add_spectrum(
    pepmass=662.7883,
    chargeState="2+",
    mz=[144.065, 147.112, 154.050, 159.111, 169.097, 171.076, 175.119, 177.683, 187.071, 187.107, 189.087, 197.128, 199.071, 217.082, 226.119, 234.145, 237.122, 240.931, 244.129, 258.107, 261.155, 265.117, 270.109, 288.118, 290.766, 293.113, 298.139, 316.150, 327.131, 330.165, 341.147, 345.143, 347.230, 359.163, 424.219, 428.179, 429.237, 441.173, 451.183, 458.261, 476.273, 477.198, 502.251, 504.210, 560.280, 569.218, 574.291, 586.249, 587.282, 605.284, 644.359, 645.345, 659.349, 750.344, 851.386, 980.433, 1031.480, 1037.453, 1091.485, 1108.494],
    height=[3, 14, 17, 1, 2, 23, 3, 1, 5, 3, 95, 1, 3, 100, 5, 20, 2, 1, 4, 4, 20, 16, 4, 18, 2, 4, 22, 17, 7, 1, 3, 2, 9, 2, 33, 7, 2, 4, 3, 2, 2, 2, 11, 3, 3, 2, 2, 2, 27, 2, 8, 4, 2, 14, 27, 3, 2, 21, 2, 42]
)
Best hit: SEAGETYYYNK
Match confidence: confident, 99%
Modified residues: none; Formula: C59H81N13O22; Theoretical neutral mass: 1323.5619 Da; Share of listed intensity explained: 71%; Cleavages seen: 9 of 10; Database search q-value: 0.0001; Organism: Caenorhabditis elegans; Order not shown by the fragments: S1-E2
Assignments:
mz,ion
147.11,y1
187.07,int. GE
189.09,a2
199.07,b2-H2O
217.08,b2
237.12,int. TY-CO
244.13,y2-NH3
258.11,int. EAG
261.16,y2
265.12,int. TY
270.11,b3-H2O
288.12,b3
327.13,b4-H2O
345.14,b4
424.22,y3
428.18,int. TYY
441.17,int. YYN
451.18,int. GETY
587.28,y4
750.34,y5
851.39,y6
980.43,y7
1037.45,y8
1108.49,y9

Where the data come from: The origin of the sample is Caenorhabditis elegans. RNA pulldown study to find proteins that read 5-methylcytosine (m5C) and its oxidised derivatives (hm5C, hm5Cm, f5C) in C. elegans. Biotinylated RNA baits carrying modified cytosines in single-strand, double-strand and loop contexts were incubated with whole-worm lysates from gravid adults, with beads-only and unmodified-C baits as controls, in biological triplicate. Experimental condition: material: whole worm lysate, RNA bait pulldown; time: gravid adult; medium: NGM plates with E. coli HB101. Proteolysis was carried out with trypsin. Instrument: Q Exactive. Multiply charged fragments may be listed at their singly charged m/z, since the data were charge-deconvoluted.